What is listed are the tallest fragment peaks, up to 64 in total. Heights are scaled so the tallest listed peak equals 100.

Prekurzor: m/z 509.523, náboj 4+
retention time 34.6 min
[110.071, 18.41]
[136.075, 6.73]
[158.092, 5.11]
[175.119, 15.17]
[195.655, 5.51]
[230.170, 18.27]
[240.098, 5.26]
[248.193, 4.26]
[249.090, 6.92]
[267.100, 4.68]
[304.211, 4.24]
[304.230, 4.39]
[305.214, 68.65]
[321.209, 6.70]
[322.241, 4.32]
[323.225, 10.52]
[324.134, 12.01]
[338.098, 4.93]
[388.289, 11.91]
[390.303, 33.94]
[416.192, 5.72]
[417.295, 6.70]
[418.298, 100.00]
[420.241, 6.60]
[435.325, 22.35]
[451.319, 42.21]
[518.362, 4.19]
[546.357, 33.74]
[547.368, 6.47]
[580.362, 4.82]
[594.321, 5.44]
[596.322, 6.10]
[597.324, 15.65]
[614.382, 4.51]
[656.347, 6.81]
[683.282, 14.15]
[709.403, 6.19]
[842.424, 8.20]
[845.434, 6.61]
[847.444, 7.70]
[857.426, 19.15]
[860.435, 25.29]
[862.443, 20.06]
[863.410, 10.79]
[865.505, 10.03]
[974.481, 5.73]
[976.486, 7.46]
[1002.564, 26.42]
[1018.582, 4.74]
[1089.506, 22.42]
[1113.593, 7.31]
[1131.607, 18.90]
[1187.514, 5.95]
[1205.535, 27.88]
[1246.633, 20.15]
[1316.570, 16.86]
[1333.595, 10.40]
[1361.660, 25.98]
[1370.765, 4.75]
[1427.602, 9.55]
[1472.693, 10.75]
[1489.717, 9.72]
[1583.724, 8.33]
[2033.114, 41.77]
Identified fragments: {"y1": 451.32, "y2": 580.36, "y3": 709.40, "y4": 865.51, "y5": 1002.56, "y6": 1131.61, "y7": 1246.63, "y8": 1361.66, "y9": 1489.72, "b1": 418.30, "b2": 546.36, "y6-H2O": 1113.59, "y9-NH3": 1472.69, "a1": 390.30, "a2": 518.36, "imm(H)": 110.07, "tag ion": 305.21}
Assignment: (tmtpro)-LQQDDEHREEK(tmtpro), probability 99%
Modified residues: a TMTpro tag on the N-terminus and a TMTpro tag on K11
Chemical formula: C73[13C]14H141N21[15N]4O30
Intensity explained: 47%
Bonds covered: 10 of 10
Protein's organism: Mus musculus

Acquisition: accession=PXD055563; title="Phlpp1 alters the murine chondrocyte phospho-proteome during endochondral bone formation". In terms of species, the sample is from Mus musculus. The study asks whether the phosphatases Phlpp1 and Phlpp2 regulate endochondral ossification and how their loss changes chondrocyte signaling. Chondrocytes from wild type, Phlpp1-/-, Phlpp2-/- and Phlpp1/2 double knockout mice were profiled by TMTpro-multiplexed total and phospho-proteomics, alongside transcriptomics. Sample conditions: material: chondrocytes; extract: total protein (unenriched); fraction: 05. The proteins had been digested by trypsin. These spectra were measured on Orbitrap Fusion Lumos.